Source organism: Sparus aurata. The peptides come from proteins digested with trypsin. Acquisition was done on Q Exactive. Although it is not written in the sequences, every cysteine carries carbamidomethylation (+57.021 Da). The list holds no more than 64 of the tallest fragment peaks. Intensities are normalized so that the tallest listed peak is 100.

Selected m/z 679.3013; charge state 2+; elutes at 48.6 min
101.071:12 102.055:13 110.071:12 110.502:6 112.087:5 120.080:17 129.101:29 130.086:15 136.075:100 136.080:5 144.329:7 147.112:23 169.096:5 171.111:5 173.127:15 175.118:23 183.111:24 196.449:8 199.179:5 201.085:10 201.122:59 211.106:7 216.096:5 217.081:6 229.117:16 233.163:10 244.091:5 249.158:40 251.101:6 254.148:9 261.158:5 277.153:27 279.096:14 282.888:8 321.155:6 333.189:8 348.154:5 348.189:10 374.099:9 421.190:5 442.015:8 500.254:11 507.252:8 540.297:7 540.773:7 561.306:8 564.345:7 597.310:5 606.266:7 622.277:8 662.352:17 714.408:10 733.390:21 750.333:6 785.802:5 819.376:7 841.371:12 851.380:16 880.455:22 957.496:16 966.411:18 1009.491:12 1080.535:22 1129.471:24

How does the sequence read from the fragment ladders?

Converting the precursor at m/z 679.3013 (2+) to neutral mass gives 1356.588 Da.

The y-ion series, read from the C-terminus, with a start of 19.018 (water plus a proton):
y1 147.112: +128.094 = K
y2 333.189: +186.077 = W
y4 507.252: +174.063 = a gap consistent with S + S
y5 622.277: +115.025 = D
y6 750.333: +128.056 = Q
y7 851.380: +101.047 = T
y8 966.411: +115.031 = D
y9 1129.471: +163.060 = Y
Delta (MH+ - last y): 228.12 = maybe D + L/I, or E + V; order not shown

That gives [228.12]YDTQD[174.063]WK; these steps do not settle the rest.

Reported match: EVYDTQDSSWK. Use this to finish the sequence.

228.12 = EV (calculated 228.111)
174.063 = SS (calculated 174.064)
The whole peptide comes to 1356.583 Da, against 1356.588 measured.

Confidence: 99%
Peaks accounted for:
147.112 → y1
333.189 → y2
507.252 → y4
622.277 → y5
750.333 → y6
851.380 → y7
966.411 → y8
1129.471 → y9
229.117 → b2
129.101 → y1-H2O
130.086 → y1-NH3
211.106 → b2-H2O
102.055 → a1
201.122 → a2
101.071 → Imm-Q
136.075 → Imm-Y